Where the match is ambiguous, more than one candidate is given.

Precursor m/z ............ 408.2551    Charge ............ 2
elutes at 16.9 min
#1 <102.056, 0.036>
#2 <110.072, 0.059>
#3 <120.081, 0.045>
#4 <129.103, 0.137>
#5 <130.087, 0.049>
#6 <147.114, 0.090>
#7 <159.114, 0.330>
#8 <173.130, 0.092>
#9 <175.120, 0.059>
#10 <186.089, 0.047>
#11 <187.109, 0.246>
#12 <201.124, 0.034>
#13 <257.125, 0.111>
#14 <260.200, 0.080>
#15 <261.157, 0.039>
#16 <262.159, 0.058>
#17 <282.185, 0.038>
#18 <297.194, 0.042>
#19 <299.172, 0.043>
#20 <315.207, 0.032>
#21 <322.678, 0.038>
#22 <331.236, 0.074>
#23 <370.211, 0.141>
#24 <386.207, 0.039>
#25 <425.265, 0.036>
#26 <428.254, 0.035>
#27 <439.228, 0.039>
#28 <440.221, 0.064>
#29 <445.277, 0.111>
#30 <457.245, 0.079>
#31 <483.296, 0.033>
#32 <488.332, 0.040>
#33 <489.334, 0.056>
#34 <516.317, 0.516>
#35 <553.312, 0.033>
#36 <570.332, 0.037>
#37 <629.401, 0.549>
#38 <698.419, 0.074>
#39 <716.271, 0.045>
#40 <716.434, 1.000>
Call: VSIANALK 99%
Mods: none; Formula: C36H66N10O11; Calculated mass: 814.4913 Da; Intensity explained: 82%; Bonds covered: 7 of 7; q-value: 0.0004; Protein's organism: Acididesulfobacillus acetoxydans; Neutral mass: 814.496 Da
Assigned peaks:
| m/z | ion |
|---|---|
| 147.114 | y1 |
| 260.200 | y2 |
| 331.236 | y3 |
| 445.277 | y4 |
| 516.317 | y5 |
| 629.401 | y6 |
| 315.207 | y6++ |
| 716.434 | y7 |
| 187.109 | b2 |
| 129.103 | y1-H2O |
| 130.087 | y1-NH3 |
| 428.254 | y4-NH3 |
| 698.419 | y7-H2O |
| 282.185 | b3-H2O |
| 159.114 | a2 |
| 173.130 | internal SI-CO |
| 186.089 | internal AN |
| 201.124 | internal SI |
| 257.125 | internal ANA |
| 299.172 | internal IAN |
| 370.211 | internal IANA |
| 386.207 | internal SIAN |

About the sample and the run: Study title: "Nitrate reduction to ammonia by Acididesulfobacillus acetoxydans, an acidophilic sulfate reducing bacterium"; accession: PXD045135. Sample species: Acididesulfobacillus acetoxydans. Recorded for this sample: strain: DSM 29876; material: cells; medium: anoxic basal medium with glycerol and yeast extract; time: mid-exponential phase; treatment: nitrate as electron acceptor (20 mM nitrate). The protein sample was treated with trypsin for digestion. MS2 spectra: HCD, acquired on Orbitrap Exploris 480.